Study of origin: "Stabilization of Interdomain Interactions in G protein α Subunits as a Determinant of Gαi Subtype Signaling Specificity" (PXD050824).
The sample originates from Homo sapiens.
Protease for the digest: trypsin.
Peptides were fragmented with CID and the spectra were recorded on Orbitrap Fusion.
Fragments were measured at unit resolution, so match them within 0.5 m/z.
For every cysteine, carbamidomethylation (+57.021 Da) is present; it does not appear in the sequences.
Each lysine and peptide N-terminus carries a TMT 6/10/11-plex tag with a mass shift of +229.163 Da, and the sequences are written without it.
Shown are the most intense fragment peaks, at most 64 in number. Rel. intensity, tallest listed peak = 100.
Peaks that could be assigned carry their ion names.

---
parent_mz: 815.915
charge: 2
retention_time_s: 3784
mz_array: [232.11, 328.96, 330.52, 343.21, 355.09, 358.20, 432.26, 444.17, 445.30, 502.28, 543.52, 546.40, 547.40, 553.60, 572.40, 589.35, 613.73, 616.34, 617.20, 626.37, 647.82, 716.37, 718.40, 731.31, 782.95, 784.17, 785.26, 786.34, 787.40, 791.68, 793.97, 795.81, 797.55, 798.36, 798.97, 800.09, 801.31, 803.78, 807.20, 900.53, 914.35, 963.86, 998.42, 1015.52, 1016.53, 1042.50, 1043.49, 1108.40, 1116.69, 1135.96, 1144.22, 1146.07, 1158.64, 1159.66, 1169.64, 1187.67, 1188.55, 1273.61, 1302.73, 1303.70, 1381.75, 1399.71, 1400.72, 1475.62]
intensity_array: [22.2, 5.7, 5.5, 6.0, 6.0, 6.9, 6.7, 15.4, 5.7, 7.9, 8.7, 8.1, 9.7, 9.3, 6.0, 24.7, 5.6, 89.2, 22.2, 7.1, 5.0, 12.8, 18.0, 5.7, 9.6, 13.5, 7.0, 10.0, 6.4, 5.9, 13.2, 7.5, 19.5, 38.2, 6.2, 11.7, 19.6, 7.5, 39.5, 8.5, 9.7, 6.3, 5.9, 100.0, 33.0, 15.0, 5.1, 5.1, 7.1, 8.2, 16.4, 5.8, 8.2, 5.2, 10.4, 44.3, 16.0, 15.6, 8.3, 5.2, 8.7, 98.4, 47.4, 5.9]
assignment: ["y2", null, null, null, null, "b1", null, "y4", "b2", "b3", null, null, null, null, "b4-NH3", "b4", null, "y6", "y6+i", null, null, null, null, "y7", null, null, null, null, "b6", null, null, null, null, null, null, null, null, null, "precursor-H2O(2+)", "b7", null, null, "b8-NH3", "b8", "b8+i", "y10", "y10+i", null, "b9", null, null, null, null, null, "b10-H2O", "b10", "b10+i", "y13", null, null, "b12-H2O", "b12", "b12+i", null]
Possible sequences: {"QSGSPTLDTAPN[+0.9840]GR": "confident"}
Chemical formula: C64[13C]4H112N19[15N]O26
Intensity explained: 64%
Backbone bonds with an ion: 10 of 13
From protein: Sodium-dependent neutral amino acid transporter B(0)AT2 (SLC6A15, Q9H2J7)
Location: 698-711
Organism: Homo sapiens
Order not shown by the fragments: P5-T6, P11-N12, G13-R14